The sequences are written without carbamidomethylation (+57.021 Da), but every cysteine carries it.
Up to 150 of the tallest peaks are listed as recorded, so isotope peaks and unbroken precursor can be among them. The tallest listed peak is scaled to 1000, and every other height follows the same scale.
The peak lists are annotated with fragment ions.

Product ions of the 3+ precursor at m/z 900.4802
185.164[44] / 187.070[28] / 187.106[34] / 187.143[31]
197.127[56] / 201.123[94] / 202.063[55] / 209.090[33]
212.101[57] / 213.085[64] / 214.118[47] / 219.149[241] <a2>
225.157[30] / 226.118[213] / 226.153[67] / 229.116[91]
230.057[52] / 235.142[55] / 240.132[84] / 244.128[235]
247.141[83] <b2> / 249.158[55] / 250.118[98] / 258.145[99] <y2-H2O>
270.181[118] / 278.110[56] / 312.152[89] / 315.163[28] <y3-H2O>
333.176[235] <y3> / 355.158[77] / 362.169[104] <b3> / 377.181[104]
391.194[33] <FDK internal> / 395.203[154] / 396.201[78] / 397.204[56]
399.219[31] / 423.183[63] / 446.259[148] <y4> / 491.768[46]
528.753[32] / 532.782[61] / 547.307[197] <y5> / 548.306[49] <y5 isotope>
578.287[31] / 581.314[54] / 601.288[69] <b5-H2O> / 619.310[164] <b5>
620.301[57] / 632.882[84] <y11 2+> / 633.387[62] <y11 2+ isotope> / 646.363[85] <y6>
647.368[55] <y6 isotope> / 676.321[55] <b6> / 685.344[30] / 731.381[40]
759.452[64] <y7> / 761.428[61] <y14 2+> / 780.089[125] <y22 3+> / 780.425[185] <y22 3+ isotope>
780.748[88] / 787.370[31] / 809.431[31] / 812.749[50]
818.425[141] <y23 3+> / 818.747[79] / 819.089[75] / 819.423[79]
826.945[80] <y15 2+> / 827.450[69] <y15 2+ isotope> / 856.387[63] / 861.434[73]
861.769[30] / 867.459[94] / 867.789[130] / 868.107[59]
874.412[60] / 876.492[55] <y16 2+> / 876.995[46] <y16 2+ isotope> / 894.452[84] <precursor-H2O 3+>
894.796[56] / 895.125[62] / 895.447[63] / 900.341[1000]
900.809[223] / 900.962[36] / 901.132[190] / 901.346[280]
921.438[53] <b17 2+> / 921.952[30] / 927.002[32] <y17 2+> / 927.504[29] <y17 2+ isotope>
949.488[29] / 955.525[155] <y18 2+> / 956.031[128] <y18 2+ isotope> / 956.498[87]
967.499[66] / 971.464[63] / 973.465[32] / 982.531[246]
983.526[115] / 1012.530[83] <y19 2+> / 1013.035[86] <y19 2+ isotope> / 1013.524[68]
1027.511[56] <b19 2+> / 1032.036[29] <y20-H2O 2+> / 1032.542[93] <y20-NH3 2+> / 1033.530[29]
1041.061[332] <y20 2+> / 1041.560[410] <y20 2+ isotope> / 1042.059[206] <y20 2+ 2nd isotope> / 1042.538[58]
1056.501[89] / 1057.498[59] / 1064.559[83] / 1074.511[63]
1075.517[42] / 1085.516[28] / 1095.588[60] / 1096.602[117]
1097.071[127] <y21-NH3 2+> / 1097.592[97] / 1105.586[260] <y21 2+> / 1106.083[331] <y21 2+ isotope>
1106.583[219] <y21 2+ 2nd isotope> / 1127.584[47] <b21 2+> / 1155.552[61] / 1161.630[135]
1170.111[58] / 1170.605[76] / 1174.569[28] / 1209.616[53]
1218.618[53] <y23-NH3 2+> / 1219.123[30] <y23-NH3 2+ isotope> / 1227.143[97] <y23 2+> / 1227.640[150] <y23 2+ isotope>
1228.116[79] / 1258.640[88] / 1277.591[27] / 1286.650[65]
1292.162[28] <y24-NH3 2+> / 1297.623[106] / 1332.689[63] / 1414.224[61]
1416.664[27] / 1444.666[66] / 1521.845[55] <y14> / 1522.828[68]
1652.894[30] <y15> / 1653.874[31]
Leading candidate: VFDKEGNGTVMGAEIRHVLVTLGEK (very high, 99%)
Chemical formula: C118H195N33O37S; Monoisotopic mass: 2698.4112 Da; Mass error: +2.8 ppm; Explained intensity: 42%; Bonds covered: 17 of 24; Source protein: Myosin light polypeptide 6 (MYL6, P60660); Protein positions: 95-119; Organism: Homo sapiens; Measured neutral mass: 2698.419 Da; Order taken from the database: V1-F2, G12-E14, I15-H17, G23-K25

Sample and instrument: The sample under study is from Homo sapiens. Conditions of this sample: clinical group: rheumatoid arthritis; material: CD14+ monocytes; method: LC-MS/MS Q Exactive. The peptides come from proteins digested with trypsin. Fragmentation: HCD.